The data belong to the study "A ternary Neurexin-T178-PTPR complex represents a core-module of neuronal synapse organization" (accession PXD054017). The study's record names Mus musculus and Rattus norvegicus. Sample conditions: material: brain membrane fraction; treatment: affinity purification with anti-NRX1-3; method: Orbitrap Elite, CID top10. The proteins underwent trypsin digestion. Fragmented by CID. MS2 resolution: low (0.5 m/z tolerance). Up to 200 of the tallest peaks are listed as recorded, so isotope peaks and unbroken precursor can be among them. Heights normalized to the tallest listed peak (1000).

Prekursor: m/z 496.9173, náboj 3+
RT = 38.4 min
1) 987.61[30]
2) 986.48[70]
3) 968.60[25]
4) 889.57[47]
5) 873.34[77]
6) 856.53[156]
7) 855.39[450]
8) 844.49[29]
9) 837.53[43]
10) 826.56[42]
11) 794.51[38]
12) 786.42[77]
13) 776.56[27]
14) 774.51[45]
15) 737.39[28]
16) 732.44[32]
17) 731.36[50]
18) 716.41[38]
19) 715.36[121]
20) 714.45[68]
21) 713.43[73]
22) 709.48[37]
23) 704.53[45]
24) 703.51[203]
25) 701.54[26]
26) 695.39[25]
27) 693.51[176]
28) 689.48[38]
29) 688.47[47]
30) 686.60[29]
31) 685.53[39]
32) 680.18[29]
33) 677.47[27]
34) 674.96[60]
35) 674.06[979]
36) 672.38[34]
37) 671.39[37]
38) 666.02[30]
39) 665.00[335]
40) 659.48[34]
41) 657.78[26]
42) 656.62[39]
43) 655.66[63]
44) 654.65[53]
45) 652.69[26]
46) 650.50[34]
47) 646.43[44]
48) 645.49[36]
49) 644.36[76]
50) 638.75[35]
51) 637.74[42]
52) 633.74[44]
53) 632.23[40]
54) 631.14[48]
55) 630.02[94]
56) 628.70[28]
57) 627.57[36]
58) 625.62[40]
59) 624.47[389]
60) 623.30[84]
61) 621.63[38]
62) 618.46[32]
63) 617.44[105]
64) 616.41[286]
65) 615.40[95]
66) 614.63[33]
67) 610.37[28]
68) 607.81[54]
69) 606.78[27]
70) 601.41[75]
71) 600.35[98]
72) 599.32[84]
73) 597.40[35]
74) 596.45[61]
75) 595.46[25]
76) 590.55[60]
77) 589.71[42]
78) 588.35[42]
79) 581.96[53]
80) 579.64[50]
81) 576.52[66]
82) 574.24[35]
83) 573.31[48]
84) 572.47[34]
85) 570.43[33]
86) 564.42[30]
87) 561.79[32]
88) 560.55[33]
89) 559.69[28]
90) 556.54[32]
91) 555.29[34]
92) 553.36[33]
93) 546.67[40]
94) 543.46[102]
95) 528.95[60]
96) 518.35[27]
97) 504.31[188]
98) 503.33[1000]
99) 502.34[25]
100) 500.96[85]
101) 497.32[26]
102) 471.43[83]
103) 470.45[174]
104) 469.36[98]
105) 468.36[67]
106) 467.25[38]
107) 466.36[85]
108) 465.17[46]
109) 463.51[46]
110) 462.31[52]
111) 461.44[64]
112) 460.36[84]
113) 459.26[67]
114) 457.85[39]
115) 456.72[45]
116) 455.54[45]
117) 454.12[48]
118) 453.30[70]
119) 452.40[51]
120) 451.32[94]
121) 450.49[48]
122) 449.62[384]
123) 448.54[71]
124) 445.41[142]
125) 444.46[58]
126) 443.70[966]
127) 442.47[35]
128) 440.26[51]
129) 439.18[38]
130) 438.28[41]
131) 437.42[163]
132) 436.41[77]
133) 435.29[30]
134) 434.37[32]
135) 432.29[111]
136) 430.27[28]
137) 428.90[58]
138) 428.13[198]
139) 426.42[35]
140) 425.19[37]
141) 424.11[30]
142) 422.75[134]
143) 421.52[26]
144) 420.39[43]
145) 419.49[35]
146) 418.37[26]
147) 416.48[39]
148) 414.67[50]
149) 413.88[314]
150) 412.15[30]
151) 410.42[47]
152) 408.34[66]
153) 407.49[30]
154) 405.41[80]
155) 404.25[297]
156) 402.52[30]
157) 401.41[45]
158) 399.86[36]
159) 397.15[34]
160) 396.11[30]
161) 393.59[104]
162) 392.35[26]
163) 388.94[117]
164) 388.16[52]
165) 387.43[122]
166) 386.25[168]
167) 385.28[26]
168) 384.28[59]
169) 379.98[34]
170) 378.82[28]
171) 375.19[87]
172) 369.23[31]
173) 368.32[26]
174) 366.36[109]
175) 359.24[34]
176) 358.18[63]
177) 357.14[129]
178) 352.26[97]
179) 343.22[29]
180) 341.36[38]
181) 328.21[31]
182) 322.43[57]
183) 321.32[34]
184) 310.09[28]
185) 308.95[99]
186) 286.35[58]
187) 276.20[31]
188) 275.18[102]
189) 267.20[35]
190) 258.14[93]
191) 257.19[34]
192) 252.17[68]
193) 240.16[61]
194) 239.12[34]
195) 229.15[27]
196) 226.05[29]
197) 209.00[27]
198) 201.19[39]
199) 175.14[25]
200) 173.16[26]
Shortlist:
1) AAPSC(pam)VDASIVEQK, moderate
Fragment matches:
275.18	y2
404.25	y3
503.33	y4
616.41	y5
308.95	y5 2+
703.51	y6
352.26	y6 2+
774.51	y7
445.41	y8 2+
674.06	y12 2+
240.16	b3
600.35	b6
715.36	b7
786.42	b8
393.59	b8 2+
437.42	b9 2+
986.48	b10
543.46	b11 2+
258.14	y2-NH3
386.25	y3-H2O
665.00	y12-H2O 2+
855.39	b9-H2O
405.41	y3 isotope
504.31	y4 isotope
617.44	y5 isotope
704.53	y6 isotope
716.41	b7 isotope
856.53	b9-H2O isotope
987.61	b10 isotope